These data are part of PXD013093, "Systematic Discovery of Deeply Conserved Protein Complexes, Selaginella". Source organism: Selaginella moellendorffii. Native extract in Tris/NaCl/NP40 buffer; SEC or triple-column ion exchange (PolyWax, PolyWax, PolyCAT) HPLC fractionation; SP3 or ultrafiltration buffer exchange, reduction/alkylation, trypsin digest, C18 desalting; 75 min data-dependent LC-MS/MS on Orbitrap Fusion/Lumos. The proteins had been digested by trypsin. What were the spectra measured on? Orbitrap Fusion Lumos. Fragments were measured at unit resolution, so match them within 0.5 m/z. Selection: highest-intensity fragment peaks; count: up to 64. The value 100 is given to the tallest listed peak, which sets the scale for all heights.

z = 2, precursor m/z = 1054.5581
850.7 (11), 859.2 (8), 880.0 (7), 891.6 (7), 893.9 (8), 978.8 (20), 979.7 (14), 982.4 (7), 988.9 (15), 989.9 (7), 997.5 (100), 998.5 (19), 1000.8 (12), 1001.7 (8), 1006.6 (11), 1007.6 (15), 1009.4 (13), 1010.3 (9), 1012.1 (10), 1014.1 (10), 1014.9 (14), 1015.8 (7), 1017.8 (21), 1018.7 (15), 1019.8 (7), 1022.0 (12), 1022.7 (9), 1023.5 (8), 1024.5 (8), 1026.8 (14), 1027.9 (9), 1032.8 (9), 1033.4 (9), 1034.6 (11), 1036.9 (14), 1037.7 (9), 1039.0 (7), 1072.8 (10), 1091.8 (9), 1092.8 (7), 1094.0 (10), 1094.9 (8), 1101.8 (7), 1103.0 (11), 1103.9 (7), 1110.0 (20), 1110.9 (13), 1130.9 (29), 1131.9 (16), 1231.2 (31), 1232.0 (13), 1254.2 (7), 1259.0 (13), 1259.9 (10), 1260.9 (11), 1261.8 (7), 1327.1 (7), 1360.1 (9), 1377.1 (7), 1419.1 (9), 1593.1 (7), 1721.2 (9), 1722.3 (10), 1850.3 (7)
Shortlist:
  DRPFVTSTIIGATTMEQLK: strong, 90%
Cleavages seen: 7 of 18 | Protein match: NADP-dependent oxidoreductase domain-containing protein (SELMODRAFT_148450, D8RMR2) | Taxon: Selaginella moellendorffii | Measured neutral mass: 2107.102 Da | Order not shown by the fragments: R2-F4, V5-I9, G11-A12, T14-E16, Q17-K19
Peak identities: 850.7 [y7] | 978.8 [y9] | 979.7 [y9 13C] | 997.5 [y18^2+] | 1000.8 [b9-17] | 1001.7 [b9-17 13C] | 1017.8 [b9] | 1018.7 [b9 13C] | 1091.8 [y10] | 1092.8 [y10 13C] | 1130.9 [b10] | 1131.9 [b10 13C] | 1259.0 [b12] | 1259.9 [b12 13C] | 1360.1 [b13] | 1593.1 [y15] | 1721.2 [b16] | 1722.3 [b16 13C]